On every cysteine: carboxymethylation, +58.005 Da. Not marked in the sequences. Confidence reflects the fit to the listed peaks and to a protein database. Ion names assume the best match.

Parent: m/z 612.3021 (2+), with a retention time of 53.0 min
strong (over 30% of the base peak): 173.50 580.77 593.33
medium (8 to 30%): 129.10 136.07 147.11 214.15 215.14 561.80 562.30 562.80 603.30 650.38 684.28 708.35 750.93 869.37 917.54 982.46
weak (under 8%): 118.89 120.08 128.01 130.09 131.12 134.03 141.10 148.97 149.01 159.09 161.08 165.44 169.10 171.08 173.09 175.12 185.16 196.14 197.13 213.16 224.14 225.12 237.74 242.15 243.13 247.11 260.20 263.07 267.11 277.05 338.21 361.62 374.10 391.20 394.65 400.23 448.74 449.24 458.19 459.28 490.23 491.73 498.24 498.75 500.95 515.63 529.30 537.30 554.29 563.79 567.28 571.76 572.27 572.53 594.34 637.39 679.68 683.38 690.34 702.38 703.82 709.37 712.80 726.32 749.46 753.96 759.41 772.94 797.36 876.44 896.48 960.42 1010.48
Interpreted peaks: [(147.11, "y1 +K"), (593.33, "y5"), (708.35, "y6 +D"), (869.37, "y7 +C"), (982.46, "y8 +I"), (491.73, "y8 2+"), (242.15, "b2 +QL"), (129.10, "y1-H2O"), (130.09, "y1-NH3"), (690.34, "y6-H2O"), (224.14, "b2-H2O"), (225.12, "b2-NH3"), (338.21, "b3-NH3"), (498.24, "b4-H2O"), (960.42, "b8-H2O"), (214.15, "a2"), (603.30, "prec-H2O 2+"), (374.10, "int CDP"), (136.07, "immonium Y")]
Call: QLICDPSYVK
Match confidence: confident, 99%
Modifications: only the fixed ones; Molecular formula: C54H86N12O18S; Error: -0.6 ppm; Cleavages seen: 5 of 9; Neutral mass: 1222.590 Da; Stretches of unproven order: Q1-L2, P6-V9

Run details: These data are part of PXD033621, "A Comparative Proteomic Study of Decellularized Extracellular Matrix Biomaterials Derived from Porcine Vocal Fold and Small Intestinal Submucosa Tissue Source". The sample material stems from Sus scrofa. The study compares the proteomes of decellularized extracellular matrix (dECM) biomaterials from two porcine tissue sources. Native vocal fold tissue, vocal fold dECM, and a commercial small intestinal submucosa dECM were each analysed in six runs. Sample conditions: material: vocal fold; treatment: native (not decellularized). Protease for the digest: trypsin. The mass spectrometer was Orbitrap Fusion.